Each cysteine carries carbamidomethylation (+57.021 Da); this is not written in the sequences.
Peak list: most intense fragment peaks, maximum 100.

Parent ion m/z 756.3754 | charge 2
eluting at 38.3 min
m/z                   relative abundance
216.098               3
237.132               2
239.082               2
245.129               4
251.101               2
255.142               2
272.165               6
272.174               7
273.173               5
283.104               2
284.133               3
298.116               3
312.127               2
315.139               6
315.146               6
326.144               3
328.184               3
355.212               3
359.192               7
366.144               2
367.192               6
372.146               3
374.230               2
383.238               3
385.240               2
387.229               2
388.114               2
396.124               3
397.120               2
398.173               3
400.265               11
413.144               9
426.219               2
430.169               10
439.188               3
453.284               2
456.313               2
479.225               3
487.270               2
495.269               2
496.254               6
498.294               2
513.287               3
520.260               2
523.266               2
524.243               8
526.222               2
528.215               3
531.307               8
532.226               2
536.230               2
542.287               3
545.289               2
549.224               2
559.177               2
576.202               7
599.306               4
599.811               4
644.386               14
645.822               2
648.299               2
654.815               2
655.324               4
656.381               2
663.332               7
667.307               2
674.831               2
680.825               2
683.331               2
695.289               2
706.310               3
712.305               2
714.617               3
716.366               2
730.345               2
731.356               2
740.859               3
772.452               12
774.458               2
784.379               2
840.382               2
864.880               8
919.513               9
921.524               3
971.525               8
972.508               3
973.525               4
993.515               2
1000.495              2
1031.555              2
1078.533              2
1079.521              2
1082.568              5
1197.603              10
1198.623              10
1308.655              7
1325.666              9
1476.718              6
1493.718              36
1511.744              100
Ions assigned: 272.174 [y2], 400.265 [y3], 531.307 [y4], 644.386 [y5], 772.452 [y6], 919.513 [y7], 1082.568 [y8], 1197.603 [y9], 599.306 [y9++], 1325.666 [y10], 663.332 [y10++], 315.146 [b2], 430.169 [b3], 255.142 [y2-NH3], 383.238 [y3-NH3], 1308.655 [y10-NH3], 654.815 [y10-NH3++], 298.116 [b2-NH3], 413.144 [b3-NH3], 576.202 [b4-NH3], 1511.744 [precursor], 520.260 [FQLM internal], 599.811 [y9++ M+1]
Assignment: WQDYFQLMKPR [confident, 99%]
Elemental formula: C71H102N18O17S; Precursor error: -1.9 ppm; Explained intensity: 49%; Bonds covered: 9 of 10; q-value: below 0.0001; Source protein: Protoheme IX farnesyltransferase (ctaB, Q9A301); Position in protein: 20-30; Species: Caulobacter vibrioides; Observed mass: 1510.736 Da; Residues whose order the peaks leave open: P10-R11

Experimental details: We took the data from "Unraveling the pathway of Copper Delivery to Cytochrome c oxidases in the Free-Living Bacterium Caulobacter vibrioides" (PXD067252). The sample is from Caulobacter vibrioides NA1000. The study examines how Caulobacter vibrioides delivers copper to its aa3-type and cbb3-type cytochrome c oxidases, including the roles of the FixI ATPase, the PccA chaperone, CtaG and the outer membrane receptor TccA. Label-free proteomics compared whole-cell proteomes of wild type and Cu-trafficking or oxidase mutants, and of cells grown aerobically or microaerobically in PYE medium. Protease for the digest: trypsin. The experiment used timsTOF Pro as its mass spectrometer.